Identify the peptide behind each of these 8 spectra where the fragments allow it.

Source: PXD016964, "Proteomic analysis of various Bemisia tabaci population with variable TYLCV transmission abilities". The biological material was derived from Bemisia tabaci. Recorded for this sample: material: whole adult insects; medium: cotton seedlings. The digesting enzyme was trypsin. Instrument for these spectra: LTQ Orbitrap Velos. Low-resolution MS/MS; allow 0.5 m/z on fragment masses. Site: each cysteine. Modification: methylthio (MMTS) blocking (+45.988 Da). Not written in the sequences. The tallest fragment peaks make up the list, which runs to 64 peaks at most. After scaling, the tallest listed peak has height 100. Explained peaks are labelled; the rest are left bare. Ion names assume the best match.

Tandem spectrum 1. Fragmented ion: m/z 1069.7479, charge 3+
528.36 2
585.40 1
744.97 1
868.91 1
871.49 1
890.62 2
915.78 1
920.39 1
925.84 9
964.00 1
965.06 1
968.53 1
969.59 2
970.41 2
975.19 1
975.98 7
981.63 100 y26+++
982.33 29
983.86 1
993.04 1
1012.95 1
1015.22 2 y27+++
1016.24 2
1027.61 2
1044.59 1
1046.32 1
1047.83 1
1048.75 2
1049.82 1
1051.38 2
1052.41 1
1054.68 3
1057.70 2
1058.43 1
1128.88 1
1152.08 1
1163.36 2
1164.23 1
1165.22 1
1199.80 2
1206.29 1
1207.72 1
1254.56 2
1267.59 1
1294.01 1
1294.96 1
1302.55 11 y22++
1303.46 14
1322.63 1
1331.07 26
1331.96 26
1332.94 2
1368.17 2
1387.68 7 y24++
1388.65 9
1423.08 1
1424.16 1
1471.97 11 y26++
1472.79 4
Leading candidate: YTPALGPSFQGCPCHTYQFGCCNDGVTR via the M+1 peak - 80%; or anything else - 20%

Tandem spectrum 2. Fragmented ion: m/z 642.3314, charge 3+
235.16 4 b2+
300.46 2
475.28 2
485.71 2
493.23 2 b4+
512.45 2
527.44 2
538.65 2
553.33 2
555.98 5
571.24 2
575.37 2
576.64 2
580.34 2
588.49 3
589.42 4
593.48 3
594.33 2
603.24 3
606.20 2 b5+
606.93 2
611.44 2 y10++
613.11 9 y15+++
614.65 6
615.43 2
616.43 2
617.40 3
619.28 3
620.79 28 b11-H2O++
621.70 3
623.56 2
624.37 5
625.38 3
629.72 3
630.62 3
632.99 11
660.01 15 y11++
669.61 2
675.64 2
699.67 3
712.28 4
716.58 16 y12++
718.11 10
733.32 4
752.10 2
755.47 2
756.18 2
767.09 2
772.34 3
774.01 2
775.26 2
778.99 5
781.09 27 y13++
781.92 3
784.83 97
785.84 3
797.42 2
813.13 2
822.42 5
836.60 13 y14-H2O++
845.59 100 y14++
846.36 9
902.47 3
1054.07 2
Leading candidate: SM[+15.9949]EELPVVLEDIQLHR via the M+1 peak - 85%; or anything else - 15%
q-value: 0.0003 | Stretches of unproven order: V7-R16

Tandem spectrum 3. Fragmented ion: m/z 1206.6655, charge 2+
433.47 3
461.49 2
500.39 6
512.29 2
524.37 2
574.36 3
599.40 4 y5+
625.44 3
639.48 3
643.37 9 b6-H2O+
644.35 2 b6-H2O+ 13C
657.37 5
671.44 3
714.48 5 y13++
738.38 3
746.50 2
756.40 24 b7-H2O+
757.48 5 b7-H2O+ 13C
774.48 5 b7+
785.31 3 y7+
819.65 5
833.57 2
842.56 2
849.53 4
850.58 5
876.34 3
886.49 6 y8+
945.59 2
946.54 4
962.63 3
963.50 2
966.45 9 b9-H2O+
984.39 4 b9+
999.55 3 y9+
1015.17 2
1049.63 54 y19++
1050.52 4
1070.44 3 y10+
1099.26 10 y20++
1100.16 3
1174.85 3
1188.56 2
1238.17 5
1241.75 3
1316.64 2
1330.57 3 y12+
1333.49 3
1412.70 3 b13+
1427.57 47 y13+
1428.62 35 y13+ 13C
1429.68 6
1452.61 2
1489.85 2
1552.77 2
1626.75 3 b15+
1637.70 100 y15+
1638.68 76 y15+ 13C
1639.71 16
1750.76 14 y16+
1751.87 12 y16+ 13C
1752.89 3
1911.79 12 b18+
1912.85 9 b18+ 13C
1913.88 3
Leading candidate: LTVPSYIPLPPYALTGEVPDLR via the M+1 peak - 99%
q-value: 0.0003 | Protein match: Methionine aminopeptidase (BEMITA_LOCUS12987, A0A9P0AM45) | Protein positions: 48-69 | Stretches of unproven order: L1-T2, P4-Y6, P8-L9, P11-Y12, G16-E17, P19-R22

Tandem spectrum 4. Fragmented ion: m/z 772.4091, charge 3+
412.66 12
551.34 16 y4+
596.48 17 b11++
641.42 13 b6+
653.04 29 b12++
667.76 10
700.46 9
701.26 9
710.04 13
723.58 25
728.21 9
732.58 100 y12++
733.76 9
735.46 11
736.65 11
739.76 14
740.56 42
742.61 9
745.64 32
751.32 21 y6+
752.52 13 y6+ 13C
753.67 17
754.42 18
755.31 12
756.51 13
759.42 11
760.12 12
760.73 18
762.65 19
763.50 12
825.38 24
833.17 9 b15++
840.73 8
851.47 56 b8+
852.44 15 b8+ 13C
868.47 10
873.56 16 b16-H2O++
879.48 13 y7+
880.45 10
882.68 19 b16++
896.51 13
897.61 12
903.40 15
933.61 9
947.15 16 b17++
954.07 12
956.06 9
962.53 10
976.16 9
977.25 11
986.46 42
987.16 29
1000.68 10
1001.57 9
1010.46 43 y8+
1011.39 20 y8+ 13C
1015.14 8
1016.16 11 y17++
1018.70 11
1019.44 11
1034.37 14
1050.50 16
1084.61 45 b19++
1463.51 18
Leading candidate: VALKDNPIPNELMQTVEQFK via the M+1 peak - 99%
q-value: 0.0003 | Protein match: Nucleoporin Nup58 (BEMITA_LOCUS7923, A0A9P0ACU3) | Protein positions: 407-426 | Stretches of unproven order: V1-L3, K4-N6, P7-I8, P9-E11, Q18-F19

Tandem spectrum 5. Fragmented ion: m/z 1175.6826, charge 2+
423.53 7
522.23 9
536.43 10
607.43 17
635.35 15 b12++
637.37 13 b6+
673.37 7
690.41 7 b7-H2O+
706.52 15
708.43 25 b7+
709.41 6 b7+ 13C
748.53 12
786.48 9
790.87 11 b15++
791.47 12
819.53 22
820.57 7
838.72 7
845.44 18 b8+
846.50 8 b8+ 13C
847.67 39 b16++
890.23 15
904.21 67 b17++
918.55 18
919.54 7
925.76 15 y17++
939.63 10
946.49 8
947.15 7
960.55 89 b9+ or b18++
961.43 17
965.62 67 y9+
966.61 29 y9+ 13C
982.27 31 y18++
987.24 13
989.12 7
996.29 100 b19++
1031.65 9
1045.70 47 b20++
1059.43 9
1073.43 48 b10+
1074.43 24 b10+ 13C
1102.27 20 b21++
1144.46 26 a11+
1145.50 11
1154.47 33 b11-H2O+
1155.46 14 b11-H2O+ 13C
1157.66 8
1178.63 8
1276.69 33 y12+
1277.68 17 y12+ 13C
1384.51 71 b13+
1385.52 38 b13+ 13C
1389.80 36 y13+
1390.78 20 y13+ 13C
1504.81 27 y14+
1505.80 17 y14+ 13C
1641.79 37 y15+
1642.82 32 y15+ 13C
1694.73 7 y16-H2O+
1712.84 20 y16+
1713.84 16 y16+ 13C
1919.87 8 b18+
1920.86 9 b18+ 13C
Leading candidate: GLTDLHAHDLVPDPVILIAVLK via the M+1 peak - 99%
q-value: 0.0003 | Protein match: Cytochrome c oxidase subunit 5A, mitochondrial (BEMITA_LOCUS11841, A0A9P0F7X4) | Protein positions: 67-88 | Stretches of unproven order: G1-D4, V11-P12, P14-V15

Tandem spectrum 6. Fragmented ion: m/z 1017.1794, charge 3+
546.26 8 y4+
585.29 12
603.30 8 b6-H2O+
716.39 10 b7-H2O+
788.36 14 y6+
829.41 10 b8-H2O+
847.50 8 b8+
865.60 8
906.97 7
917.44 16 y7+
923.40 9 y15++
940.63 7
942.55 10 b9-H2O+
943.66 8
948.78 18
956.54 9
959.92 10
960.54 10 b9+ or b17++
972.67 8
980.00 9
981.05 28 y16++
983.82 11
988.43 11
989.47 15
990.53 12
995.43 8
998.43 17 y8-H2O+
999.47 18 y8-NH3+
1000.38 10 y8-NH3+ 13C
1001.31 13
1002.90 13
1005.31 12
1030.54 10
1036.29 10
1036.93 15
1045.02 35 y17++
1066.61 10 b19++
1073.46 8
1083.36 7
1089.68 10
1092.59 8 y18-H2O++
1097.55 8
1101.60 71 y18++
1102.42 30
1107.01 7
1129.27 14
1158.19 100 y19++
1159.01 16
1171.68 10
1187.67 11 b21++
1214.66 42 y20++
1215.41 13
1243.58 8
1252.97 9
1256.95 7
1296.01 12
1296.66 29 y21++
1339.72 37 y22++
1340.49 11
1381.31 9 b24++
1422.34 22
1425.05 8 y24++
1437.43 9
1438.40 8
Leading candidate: EAGLSYILIQDDSQEEKIVELEEELR via the M+1 peak - 90%
Stretches of unproven order: E1-A2, G3-L4, D12-V19, L25-R26

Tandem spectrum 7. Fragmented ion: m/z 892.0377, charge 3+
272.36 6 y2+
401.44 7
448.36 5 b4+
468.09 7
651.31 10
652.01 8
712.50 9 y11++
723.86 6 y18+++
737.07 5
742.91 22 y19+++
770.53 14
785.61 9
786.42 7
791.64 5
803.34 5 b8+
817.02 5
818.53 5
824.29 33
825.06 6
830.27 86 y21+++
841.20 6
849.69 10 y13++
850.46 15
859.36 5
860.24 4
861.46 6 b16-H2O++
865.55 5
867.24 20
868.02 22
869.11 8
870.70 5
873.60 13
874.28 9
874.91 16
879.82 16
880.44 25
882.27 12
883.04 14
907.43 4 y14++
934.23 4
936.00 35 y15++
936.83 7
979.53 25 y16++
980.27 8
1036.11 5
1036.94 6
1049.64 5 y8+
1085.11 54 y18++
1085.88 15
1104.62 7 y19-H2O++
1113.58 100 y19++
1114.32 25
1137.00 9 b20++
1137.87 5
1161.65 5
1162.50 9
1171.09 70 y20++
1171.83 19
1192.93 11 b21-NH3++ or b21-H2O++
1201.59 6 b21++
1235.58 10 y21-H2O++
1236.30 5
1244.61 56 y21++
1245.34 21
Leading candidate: GQFDGPNSGDQFNEMDDRFDEPR via the M+1 peak - 99%
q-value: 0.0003 | Protein match: YLP motif-containing protein 1 (BEMITA_LOCUS11319, A0A9P0AHA0) | Protein positions: 767-789 | Stretches of unproven order: G1-Q2, P6-N7, Q11-F12, N13-M15, D16-D20, P22-R23

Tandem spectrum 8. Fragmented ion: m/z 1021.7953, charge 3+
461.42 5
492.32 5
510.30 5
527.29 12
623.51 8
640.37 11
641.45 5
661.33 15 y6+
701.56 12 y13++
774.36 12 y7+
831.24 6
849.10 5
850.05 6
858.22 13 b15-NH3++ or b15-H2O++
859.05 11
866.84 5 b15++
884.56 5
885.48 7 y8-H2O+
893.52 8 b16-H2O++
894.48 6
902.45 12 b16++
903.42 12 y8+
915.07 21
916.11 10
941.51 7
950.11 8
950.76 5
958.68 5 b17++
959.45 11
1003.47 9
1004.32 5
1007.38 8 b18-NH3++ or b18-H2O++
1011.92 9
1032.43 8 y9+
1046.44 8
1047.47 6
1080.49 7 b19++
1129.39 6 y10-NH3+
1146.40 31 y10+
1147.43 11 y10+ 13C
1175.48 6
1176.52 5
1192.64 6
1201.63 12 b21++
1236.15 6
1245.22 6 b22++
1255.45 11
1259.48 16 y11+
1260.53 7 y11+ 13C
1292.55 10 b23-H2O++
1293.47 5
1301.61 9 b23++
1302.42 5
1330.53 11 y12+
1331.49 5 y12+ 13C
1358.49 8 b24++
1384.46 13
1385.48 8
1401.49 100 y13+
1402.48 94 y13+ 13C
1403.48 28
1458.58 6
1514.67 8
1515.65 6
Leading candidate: KNEESNEDQQNEESAALNEELSLNAEK via the M+1 peak - 99%
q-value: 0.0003 | Protein match: Uncharacterized protein (BEMITA_LOCUS3698, A0A9P0A5B5) | Protein positions: 324-350 | Stretches of unproven order: K1-S14, A25-K27